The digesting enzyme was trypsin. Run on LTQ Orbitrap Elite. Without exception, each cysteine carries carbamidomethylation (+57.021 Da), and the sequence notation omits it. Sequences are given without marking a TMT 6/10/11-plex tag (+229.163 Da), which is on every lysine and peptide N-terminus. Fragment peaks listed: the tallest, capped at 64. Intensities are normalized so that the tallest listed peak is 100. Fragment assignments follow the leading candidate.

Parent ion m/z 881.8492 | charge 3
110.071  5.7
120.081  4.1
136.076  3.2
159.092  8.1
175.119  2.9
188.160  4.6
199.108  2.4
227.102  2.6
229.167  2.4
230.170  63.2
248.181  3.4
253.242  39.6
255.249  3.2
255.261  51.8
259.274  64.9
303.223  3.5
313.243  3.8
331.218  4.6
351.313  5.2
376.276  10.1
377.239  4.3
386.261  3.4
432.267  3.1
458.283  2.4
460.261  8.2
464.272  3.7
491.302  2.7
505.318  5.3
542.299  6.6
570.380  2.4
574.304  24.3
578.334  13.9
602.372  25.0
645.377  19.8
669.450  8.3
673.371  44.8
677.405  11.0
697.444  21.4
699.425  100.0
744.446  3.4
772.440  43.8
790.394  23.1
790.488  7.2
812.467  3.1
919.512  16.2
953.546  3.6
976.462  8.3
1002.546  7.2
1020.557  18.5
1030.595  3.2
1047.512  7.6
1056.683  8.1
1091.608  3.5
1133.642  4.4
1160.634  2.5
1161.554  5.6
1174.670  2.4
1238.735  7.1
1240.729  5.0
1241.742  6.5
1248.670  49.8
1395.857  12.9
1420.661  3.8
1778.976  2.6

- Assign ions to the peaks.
  505.32 is y2 +KE; 602.37 is y3 +P; 699.43 is y4 +P; 1056.68 is y5 +K; 1395.86 is y8 +PEL; 331.22 is b1 +T; 460.26 is b2 +E; 574.30 is b3 +N; 673.37 is b4 +V; 772.44 is b5 +V; 919.51 is b6 +F; 1020.56 is b7 +T; 1133.64 is b8 +L; 1248.67 is b9 +D; 1002.55 is b7-H2O; 303.22 is a1; 432.27 is a2; 645.38 is a4; 744.45 is a5; 199.11 is internal PE-CO; 227.10 is internal PE; 697.44 is internal PELK; 120.08 is imm. F; 230.17 is intact tag

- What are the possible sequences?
  * TENVVFTLDPELKPPKE - 99%